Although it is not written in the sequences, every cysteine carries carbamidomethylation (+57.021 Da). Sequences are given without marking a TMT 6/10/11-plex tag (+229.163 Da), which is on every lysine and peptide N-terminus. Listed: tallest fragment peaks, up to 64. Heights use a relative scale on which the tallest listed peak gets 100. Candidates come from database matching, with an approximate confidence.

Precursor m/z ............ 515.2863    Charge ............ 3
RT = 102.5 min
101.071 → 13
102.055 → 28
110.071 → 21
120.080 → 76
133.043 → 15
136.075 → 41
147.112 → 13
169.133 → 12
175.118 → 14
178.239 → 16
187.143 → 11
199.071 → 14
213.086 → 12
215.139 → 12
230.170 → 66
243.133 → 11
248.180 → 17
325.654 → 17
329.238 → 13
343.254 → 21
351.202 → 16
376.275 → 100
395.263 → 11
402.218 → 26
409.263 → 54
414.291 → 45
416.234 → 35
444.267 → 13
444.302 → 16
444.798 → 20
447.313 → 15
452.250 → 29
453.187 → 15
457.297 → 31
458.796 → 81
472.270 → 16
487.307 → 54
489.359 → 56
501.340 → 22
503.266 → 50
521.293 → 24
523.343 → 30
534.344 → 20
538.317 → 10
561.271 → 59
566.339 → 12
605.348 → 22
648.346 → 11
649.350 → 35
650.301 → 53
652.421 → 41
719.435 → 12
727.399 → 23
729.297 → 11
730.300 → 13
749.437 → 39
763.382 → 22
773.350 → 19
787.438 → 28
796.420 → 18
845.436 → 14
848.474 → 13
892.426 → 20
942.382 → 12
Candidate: DSAM(ox)LEYLK (high, 99%)
Modifications: oxidation on M4
Molecular formula: C63[13C]8H116N12[15N]2O21S
Precursor error: +0.1 ppm
Share of listed intensity explained: 29%
Cleavages seen: 6 of 8
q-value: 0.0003
Source protein: FERM domain-containing protein (EZR, A0ABI7YAY9)
Position in protein: 185-193
Species: Felis catus
Neutral mass: 1542.837 Da
Ions assigned: immonium E = 102.055, immonium Y = 136.075, intact tag = 230.170, y1 = 376.275, y2 = 489.359, b3 = 503.266, y6++ = 521.293, b4 = 650.301, y3 = 652.421, b5 = 763.382, b6 = 892.426

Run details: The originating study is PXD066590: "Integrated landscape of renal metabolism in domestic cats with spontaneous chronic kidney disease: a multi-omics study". Sample from Felis catus. Conditions of this sample: material: kidney cortex. Proteolysis was carried out with trypsin. The instrument in this experiment was Orbitrap Fusion Lumos.